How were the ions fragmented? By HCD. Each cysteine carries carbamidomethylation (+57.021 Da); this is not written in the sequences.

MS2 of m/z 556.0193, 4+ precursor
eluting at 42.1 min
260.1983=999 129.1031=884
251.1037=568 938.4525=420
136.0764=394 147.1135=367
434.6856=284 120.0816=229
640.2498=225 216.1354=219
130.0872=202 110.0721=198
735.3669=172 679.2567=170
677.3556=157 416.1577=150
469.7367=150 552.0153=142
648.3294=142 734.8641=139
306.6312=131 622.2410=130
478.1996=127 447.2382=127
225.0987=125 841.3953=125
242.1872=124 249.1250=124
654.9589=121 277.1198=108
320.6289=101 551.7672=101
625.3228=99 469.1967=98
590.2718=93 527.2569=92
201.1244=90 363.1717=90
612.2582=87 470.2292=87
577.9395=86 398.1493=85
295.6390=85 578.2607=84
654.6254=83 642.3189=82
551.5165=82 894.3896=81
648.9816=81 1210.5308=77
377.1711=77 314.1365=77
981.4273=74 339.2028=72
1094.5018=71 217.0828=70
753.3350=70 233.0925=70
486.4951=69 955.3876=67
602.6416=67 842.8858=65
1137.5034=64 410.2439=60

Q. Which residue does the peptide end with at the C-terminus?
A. That is lysine (K).

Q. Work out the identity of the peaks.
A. y1+ at 147.11, y2+ at 260.20, y5+ at 625.32, y7+ at 841.40, y8+ at 938.45, y12++ at 677.36, y13++ at 734.86, y16+++ at 602.64, y17+++ at 648.33, y17++++ at 486.50, b3+ at 416.16, b5+ at 640.25, b5++ at 320.63, b6+ at 753.34, b6++ at 377.17, b7++ at 434.69, b8+ at 955.39, b8++ at 478.20, b10++ at 578.26, b17++ at 981.43, b17+++ at 654.63, y1-H2O+ at 129.10, y1-NH3+ at 130.09, y2-H2O+ at 242.19, b3-H2O+ at 398.15, b5-H2O+ at 622.24, b8-H2O++ at 469.20, b10-H2O+ at 1137.50, a2+ at 251.10, a5+ at 612.26, parent-H2O++++ at 551.52, parent-NH3++++ at 551.77, int. SL at 201.12, int. SK at 216.14, int. SE at 217.08, int. HS at 225.10, int. PSE at 314.14, int. PSEYSD at 679.26, imm H at 110.07, imm Y at 136.08, parent-NH3++++ iso1 at 552.02, b17+++ iso1 at 654.96, y13++ iso1 at 735.37

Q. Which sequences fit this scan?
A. DYHSHLDSLSKPSEYSDLK, probability 0.99